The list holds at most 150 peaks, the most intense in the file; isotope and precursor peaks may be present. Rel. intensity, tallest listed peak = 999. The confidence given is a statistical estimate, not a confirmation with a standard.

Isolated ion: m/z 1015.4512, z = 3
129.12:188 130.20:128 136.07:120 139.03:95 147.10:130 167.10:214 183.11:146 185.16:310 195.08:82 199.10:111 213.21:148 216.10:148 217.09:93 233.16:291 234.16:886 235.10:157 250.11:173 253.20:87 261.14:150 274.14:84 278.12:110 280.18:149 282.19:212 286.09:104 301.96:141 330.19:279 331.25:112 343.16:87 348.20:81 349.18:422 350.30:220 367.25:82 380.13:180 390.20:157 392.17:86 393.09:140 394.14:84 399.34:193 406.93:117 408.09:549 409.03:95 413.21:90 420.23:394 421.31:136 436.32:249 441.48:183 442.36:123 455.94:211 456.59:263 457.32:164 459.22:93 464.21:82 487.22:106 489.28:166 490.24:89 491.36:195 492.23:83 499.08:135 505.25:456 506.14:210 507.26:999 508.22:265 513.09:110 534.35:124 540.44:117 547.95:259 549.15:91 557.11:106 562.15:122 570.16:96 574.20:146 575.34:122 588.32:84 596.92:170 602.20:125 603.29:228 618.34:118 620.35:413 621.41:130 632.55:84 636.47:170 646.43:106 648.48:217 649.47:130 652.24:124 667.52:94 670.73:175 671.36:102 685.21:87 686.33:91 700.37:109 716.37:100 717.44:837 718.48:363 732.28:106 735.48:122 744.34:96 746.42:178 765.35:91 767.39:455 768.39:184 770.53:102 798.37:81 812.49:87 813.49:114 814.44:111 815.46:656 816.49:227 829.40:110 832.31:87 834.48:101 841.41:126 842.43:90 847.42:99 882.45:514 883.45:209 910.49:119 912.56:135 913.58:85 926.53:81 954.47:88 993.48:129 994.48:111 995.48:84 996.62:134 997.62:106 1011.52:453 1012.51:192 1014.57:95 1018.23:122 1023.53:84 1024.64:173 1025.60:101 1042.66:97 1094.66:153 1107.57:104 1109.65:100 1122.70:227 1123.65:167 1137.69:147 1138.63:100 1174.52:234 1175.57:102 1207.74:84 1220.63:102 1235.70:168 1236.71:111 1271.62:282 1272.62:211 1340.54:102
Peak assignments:
m/z 147.10: y1+
m/z 234.16: y2+
m/z 349.18: y3+
m/z 420.23: y4+
m/z 507.26: y5+
m/z 620.35: y6+
m/z 767.39: y7+
m/z 882.45: y8+
m/z 1011.52: y9+
m/z 1174.52: y10+
m/z 1271.62: y11+
m/z 213.21: b2+
m/z 380.13: b3+
m/z 746.42: b6+
m/z 1107.57: b9+
m/z 1220.63: b10+
m/z 667.52: b11++
m/z 129.12: y1-H2O+
m/z 489.28: y5-H2O+
m/z 603.29: y6-NH3+
m/z 282.19: b3-H3PO4+
m/z 459.22: b4-H2O+
m/z 648.48: b6-H3PO4+
m/z 815.46: b7-H3PO4+
m/z 408.09: b7-H3PO4++
m/z 505.25: b9-H3PO4++
m/z 185.16: a2+
m/z 993.48: b8-NH3+ or y9-H2O+
m/z 1235.70: b11-H3PO4+ or y22-H3PO4++
m/z 136.07: Y immonium
m/z 421.31: y4+ M+1
m/z 508.22: y5+ M+1
m/z 621.41: y6+ M+1
m/z 768.39: y7+ M+1
m/z 816.49: b7-H3PO4+ M+1
m/z 883.45: y8+ M+1
m/z 1012.51: y9+ M+1
m/z 1175.57: y10+ M+1
m/z 1272.62: y11+ M+1
Proposed peptide: VLS(+79.97)PLRS(+79.97)PPLLGSES(+79.97)PYEDFLSADSK - 0.90 / VLS(+79.97)PLRS(+79.97)PPLLGS(+79.97)ESPYEDFLSADSK - 0.10
Positional isomers that this scan does not fully resolve.
Molecular formula: C126H201N30O51P3; Precursor error: +1.6 ppm; Intensity explained: 43%; Bonds covered: 17 of 25; Taxon: Mus musculus; Observed mass: 3043.332 Da; Residues whose order the peaks leave open: V1-L2, P4-R6, S7-P9, G12-S15

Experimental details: Sample source (organism): Mus musculus. The instrument was Orbitrap Fusion Lumos. Low-resolution MS/MS; allow 0.5 m/z on fragment masses.